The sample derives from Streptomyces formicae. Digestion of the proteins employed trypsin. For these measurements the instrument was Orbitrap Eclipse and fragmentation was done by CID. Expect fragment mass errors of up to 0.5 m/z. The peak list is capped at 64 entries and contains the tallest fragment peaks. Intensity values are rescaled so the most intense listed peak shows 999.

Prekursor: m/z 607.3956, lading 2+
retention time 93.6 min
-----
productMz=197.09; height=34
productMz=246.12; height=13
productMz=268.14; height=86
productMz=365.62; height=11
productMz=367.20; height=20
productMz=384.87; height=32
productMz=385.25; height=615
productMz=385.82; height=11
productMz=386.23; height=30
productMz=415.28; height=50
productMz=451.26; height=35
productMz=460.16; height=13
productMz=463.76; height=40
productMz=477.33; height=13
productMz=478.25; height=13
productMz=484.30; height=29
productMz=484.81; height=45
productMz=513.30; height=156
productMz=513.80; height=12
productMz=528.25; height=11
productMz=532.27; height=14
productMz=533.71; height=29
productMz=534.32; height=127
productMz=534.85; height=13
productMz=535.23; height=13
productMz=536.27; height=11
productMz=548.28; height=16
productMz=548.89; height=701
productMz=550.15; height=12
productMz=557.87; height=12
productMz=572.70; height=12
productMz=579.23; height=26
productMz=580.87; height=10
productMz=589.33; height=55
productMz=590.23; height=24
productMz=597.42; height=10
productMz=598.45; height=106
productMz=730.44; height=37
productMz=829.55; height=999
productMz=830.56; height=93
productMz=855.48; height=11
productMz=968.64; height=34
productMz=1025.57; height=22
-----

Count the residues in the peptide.
Its length is 9 residues.

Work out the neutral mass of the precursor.
Using (m/z − 1.00728) × 2, the mass is 1212.777 Da.

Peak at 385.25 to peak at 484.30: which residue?
gap=99.05; residue=valine (V); residue mass=99.07

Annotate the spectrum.
y4 at 385.25, y5 +V at 484.30, b4 at 730.44, b5 +V at 829.55, b7 +PV at 1025.57, y4-H2O at 367.20, a3 at 589.33, prec-H2O^2+ at 598.45, b5 isotope at 830.56

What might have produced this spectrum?
[+304.2071]-VVNIVPVAV (confidence 99%)